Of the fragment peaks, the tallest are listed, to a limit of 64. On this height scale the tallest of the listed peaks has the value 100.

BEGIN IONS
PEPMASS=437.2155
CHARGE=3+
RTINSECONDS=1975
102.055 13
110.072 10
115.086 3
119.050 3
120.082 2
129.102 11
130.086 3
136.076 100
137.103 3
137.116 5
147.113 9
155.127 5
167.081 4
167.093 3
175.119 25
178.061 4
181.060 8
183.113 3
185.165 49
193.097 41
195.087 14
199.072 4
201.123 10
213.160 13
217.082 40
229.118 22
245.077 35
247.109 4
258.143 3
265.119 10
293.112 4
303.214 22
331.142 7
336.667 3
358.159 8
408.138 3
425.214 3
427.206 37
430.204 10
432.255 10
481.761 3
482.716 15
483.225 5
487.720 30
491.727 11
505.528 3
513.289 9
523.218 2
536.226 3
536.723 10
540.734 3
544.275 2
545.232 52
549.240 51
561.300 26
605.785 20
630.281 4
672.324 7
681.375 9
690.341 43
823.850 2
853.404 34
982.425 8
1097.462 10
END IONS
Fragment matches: 175.12 y1 +R, 303.21 y2 +K, 432.26 y3 +E, 561.30 y4 +E, 690.34 y5 +E, 853.40 y6 +Y, 427.21 y6++, 491.73 y7++ +E, 549.24 y8++ +D, 605.79 y9++ +L, 213.16 b2 +VL, 544.28 y4-NH3, 672.32 y5-H2O, 336.67 y5-H2O++, 185.17 a2, 201.12 internal LD-CO, 217.08 internal DE-CO, 229.12 internal LD, 245.08 internal DE, 258.14 internal EK, 265.12 internal EY-CO, 293.11 internal EY, 358.16 internal LDE, 408.14 internal DEY, 102.06 imm. E, 136.08 imm. Y
Call: VLDEYEEEKR
Confidence: 99%
Elemental formula: C56H88N14O22 | Monoisotopic mass: 1308.6198 Da | Bonds covered: 9 of 9 | Source protein: Nesprin-2 (SYNE2, Q8WXH0) | Species: Homo sapiens | Order taken from the database: none

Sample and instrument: The sample was taken from Homo sapiens. The proteins were cleaved with trypsin. Fragmentation mode: HCD.